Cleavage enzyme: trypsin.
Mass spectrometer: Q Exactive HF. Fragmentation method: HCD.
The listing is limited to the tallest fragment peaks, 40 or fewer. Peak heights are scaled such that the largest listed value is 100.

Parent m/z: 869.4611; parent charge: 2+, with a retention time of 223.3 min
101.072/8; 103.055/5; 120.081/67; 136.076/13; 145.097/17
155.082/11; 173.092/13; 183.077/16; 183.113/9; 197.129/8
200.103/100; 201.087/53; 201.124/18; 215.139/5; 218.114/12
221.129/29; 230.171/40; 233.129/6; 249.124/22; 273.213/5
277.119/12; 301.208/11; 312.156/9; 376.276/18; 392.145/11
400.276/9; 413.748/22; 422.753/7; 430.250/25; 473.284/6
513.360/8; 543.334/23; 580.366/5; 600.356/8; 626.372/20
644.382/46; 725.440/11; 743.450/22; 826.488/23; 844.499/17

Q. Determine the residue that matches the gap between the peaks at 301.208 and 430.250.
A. The step is 129.042; glutamate (E) has residue mass 129.043 and matches it.

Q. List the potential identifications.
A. [+229.1629]-AELTVTFEDLTAQA 99%

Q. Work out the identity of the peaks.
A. imm(Q) 101.072, imm(F) 120.081, internal TA-CO 145.097, internal TA-H2O 155.082, internal TA 173.092, internal TV-H2O 183.113, internal LT-H2O 197.129, y2-H2O 200.103, y2-NH3 201.087, internal TV 201.124, internal LT 215.139, y2 218.114, internal TF-CO 221.129, tag ion 230.171, internal TF 249.124, a1 273.213, internal FE 277.119, b1 301.208, internal FED 392.145, b2 430.250, b3 543.334, b4-H2O 626.372, b4 644.382, b5-H2O 725.440, b5 743.450, b6-H2O 826.488, b6 844.499

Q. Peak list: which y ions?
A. y2.

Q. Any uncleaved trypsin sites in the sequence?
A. None.

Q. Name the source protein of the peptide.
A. Uncharacterized protein (EMIHUDRAFT_432610, R1E1B6), residues 292 to 305; number of other genes with the same peptide: 1.

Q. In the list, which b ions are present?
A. b1, b2, b3, b4, b5 and b6.